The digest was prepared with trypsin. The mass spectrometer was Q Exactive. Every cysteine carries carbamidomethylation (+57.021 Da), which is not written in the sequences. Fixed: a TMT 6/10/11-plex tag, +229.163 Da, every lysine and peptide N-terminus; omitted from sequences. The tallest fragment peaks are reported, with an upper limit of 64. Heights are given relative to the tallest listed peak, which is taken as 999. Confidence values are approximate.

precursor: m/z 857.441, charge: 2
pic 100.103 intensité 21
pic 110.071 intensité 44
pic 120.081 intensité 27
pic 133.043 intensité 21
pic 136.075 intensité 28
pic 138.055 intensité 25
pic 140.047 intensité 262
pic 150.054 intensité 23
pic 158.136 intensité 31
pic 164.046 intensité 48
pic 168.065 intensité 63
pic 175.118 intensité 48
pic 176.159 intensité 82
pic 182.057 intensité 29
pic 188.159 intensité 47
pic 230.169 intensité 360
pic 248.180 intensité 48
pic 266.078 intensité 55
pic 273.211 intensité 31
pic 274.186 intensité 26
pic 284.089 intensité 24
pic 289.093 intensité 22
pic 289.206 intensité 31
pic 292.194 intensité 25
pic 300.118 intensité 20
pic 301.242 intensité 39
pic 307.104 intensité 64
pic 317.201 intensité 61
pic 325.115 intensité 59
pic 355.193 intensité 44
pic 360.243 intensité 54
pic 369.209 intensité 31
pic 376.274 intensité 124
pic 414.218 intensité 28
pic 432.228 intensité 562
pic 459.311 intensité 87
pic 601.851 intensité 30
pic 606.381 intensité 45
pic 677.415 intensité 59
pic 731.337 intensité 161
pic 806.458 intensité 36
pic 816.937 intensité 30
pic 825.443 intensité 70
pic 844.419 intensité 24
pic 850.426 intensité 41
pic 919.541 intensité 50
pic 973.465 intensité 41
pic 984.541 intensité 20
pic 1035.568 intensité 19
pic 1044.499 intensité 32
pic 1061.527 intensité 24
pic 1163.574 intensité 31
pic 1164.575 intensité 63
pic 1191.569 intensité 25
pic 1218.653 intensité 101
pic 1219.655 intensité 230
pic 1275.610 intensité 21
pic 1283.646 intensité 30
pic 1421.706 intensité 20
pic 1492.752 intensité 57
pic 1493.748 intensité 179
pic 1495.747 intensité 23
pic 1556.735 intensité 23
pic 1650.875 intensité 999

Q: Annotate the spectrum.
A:
m/z 376.274: y1
m/z 317.201: b1
m/z 432.228: b2
m/z 731.337: b5
m/z 844.419: b6
m/z 973.465: b7
m/z 1044.499: b8
m/z 1191.569: b9
m/z 459.311: y2-CH4SO
m/z 606.381: y3-CH4SO
m/z 677.415: y4-CH4SO
m/z 806.458: y5-CH4SO
m/z 919.541: y6-CH4SO
m/z 1218.653: y9-CH4SO
m/z 414.218: b2-H2O
m/z 289.206: a1
m/z 1163.574: a9
m/z 825.443: precursor-CH4SO++
m/z 300.118: internal DPS
m/z 120.081: imm. F
m/z 230.169: intact tag

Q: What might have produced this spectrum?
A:
1. SDPSDIEAFM(+15.99)K - 99%

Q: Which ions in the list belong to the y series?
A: y1.

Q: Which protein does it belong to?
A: phosphoenolpyruvate mutase (NEMVEDRAFT_v1g189422, A7SG07), residues 181 to 191.